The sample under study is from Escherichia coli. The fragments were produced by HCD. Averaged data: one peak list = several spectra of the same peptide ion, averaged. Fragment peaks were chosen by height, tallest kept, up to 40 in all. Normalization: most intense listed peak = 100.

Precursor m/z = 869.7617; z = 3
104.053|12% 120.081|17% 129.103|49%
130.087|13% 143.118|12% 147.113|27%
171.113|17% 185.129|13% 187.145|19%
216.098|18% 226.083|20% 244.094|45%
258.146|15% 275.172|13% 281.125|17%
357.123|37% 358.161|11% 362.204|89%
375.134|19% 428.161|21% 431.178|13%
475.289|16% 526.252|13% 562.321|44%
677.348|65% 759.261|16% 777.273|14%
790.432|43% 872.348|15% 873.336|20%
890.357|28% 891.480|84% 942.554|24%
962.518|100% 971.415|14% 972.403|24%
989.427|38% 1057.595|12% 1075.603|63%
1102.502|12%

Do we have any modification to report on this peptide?
No, there is none to report.

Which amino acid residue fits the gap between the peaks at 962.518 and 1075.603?
With a residue mass of 113.084, leucine or isoleucine (L/I) matches the gap of 113.085.

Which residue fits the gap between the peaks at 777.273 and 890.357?
The spacing of 113.084 matches leucine or isoleucine (L/I), whose residue mass is 113.084.

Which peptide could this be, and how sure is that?
ENMASDELVLTDDVLATLDSISQK (99%)

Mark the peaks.
104.053 M immonium
129.103 y1-H2O
130.087 y1-NH3
147.113 y1
185.129 LA internal
216.098 a2
226.083 b2-H2O
244.094 b2
258.146 y2-NH3
275.172 y2
357.123 b3-H2O
358.161 DEL internal
362.204 y3
375.134 b3
428.161 b4-H2O
431.178 TDDV internal
475.289 y4
562.321 y5
677.348 y6
759.261 b7-H2O
777.273 b7
790.432 y7
872.348 b8-H2O
873.336 b8-NH3
890.357 b8
891.480 y8
962.518 y9
971.415 b9-H2O
972.403 b9-NH3
989.427 b9
1057.595 y10-H2O
1075.603 y10
1102.502 b10

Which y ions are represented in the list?
y1, y2, y3, y4, y5, y6, y7, y8, y9 and y10.